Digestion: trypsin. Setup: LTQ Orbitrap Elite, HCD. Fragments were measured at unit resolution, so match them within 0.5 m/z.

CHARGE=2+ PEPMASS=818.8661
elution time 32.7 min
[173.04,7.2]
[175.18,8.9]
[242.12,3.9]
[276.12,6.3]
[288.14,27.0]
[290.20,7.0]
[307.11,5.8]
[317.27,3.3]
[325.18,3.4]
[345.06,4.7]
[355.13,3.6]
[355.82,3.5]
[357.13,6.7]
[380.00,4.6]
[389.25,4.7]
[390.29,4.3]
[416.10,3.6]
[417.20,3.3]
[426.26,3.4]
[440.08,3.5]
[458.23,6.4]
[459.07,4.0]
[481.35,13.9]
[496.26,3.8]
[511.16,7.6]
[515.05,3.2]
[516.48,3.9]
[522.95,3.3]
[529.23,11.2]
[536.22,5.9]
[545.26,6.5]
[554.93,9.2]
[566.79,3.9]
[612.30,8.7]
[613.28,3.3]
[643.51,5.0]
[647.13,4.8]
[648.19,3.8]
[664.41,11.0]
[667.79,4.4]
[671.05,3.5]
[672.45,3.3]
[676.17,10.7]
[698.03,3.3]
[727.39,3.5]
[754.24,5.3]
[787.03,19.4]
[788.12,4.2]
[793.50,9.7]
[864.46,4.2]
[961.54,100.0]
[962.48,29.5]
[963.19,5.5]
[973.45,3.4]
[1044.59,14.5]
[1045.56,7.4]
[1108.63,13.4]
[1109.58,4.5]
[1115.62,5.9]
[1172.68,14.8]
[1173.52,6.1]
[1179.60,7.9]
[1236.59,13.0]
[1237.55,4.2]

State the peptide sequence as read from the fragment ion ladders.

The precursor is at m/z 818.8661, its charge is 2+, and its neutral mass is 1635.718 Da.

y ladder, read from the C-terminal end, beginning with water plus a proton (19.018):
y1 175.18: +156.16 = R
y2 290.20: +115.02 = D
y3 389.25: +99.05 = V
y4 536.22: +146.97 = F
y5 664.41: +128.19 = K/Q
y6 793.50: +129.09 = E
y7 864.46: +70.96 = A
y8 961.54: +97.08 = P
y9 1108.63: +147.09 = tentatively F, or M(+15.99)
y10 1179.60: +70.97 = A
y11 1236.59: +56.99 = G
From the last y ion to the intact peptide (MH+): 400.13 = unidentified residues

b ions in order from the N-terminus, measured from a proton (1.007):
b2 173.04: +172.03 = a gap, perhaps A + T, or D + G
b3 288.14: +115.10 = D
b5 458.23: +170.09 = a gap, perhaps A + V, or G + L/I
b6 529.23: +71.00 = A
b7 676.17: +146.94 = tentatively F, or M(+15.99)
b? 973.45: +297.28 = unidentified residues

Across the two ladders, b 288.14 to the complement of y 1236.59: 113.00 = L/I

Result: <172.03>DLGA<146.94>PAE(K/Q)FVDR, incomplete where a mass is shown. Mass does not tell L from I, so L stands for either.

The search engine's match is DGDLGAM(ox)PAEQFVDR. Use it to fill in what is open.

Gap 172.03 -> DG (172.048)
Gap 146.94 -> M(ox) (147.035)
Peptide mass: 1635.720 Da (calculated).

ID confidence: 0.99
Labelled peaks: 175.18: y1 +R, 290.20: y2 +D, 389.25: y3 +V, 536.22: y4 +F, 664.41: y5 +Q, 793.50: y6 +E, 864.46: y7 +A, 961.54: y8 +P, 481.35: y8++, 1108.63: y9 +M(ox), 554.93: y9++, 1179.60: y10 +A, 1236.59: y11 +G, 173.04: b2 +DG, 288.14: b3 +D, 458.23: b5 +LG, 529.23: b6 +A, 676.17: b7 +M(ox), 973.45: b10 +PAE, 962.48: y8 M+1, 1109.58: y9 M+1, 1237.55: y11 M+1